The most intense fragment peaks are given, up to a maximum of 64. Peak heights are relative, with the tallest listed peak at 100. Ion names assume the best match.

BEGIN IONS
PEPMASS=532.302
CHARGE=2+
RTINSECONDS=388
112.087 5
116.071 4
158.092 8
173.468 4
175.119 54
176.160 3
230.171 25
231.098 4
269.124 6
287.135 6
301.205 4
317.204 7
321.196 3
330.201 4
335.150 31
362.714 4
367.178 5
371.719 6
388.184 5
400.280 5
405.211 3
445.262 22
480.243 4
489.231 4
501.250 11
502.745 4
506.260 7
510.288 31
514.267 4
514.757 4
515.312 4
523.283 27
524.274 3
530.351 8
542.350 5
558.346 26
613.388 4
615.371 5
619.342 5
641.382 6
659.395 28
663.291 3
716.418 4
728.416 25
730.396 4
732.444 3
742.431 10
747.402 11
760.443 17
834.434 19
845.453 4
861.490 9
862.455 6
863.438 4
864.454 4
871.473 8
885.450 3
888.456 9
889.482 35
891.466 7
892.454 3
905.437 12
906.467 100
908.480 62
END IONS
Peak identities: 175.119 = y1, 405.211 = y3, 506.260 = y4, 619.342 = y5, 747.402 = y6, 317.204 = b1, 445.262 = b2, 558.346 = b3, 659.395 = b4, 760.443 = b5, 889.482 = b6, 158.092 = y1-NH3, 287.135 = y2-NH3, 388.184 = y3-NH3, 489.231 = y4-NH3, 641.382 = b4-H2O, 742.431 = b5-H2O, 871.473 = b6-H2O, 530.351 = a3, 732.444 = a5, 861.490 = a6, 112.087 = imm. R-NH3, 230.171 = cleaved tag
Sequences that fit:
#1 (+229.16)-SQITTER	high
Mods: a TMT 6/10/11-plex tag on the N-terminus; Share of listed intensity explained: 41%; Cleavages seen: 6 of 6; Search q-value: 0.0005; Measured neutral mass: 1062.589 Da; Order not shown by the fragments: none

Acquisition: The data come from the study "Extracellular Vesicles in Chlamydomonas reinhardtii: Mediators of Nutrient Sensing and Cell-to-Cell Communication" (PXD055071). Species sampled: Chlamydomonas reinhardtii. Recorded for this sample: material: extracellular vesicles from culture medium. The peptides result from digestion with trypsin. Note that the data were acquired on Orbitrap Fusion with HCD fragmentation.